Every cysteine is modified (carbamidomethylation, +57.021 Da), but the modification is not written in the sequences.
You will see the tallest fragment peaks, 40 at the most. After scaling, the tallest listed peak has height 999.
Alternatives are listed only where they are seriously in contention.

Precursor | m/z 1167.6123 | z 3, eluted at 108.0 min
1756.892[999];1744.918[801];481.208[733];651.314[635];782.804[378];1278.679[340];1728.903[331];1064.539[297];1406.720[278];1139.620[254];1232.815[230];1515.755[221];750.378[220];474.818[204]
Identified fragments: 481.208 y4; 651.314 y6 +AV; 750.378 y7 +V; 1064.539 y10 +SNI; 1278.679 y12 +TI; 1406.720 y13 +Q; 1744.918 y17; 1515.755 b14; 1756.892 b16 +QL; 1728.903 a16
Hits:
#1 VTMSAQPARPIYAEQLPAGLQTISNIVAVSSCK (confidence 0.90)
Modifications: only the fixed ones | Theoretical neutral mass: 3499.8167 Da | Mass error: -0.5 ppm | Organism: Cajanus cajan | Precursor neutral mass: 3499.815 Da

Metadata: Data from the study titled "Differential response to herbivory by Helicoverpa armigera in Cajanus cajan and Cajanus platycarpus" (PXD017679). Taxon: Cajanus cajan. Sample conditions: material: leaf. Digestion protease: trypsin. These spectra were measured on Q Exactive HF.